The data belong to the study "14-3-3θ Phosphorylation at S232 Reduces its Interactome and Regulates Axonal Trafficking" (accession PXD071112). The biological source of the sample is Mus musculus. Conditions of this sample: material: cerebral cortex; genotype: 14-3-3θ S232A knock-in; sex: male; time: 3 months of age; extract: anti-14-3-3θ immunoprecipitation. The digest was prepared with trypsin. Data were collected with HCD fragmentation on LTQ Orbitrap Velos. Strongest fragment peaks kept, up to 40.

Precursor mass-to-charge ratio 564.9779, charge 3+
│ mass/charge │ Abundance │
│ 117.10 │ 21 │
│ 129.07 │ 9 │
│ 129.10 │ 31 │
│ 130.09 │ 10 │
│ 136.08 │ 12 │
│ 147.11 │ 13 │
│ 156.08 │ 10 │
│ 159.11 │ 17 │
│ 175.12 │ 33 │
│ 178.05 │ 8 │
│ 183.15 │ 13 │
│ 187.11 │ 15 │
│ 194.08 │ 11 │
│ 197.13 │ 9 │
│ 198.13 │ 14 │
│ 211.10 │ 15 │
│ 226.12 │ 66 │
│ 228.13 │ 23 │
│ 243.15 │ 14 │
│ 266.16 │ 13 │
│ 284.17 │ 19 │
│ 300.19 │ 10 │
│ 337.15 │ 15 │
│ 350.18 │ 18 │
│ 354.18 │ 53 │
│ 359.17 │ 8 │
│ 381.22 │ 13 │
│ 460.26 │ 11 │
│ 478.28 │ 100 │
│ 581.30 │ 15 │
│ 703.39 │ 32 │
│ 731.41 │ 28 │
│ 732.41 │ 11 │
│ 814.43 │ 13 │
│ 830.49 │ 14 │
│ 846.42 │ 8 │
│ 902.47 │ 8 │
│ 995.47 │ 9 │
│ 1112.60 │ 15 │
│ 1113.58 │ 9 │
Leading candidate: VQPQQPLAQPQPPHK
How sure: 99%
Precursor mass error: +0.7 ppm
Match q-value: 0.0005
Source protein: Rap guanine nucleotide exchange factor 2 (Rapgef2, Q8CHG7)
Protein positions: 1034-1048
Precursor neutral mass: 1691.912 Da
Fragment matches:
y1-H2O: 129.10
y1-NH3: 130.09
y1: 147.11
b2-NH3: 211.10
b2: 228.13
y2-H2O: 266.16
y2: 284.17
internal QPQ: 354.18
y3: 381.22
y4-H2O: 460.26
y4: 478.28
b5: 581.30
y6: 703.39
y7-NH3: 814.43
y8: 902.47
y10: 1112.60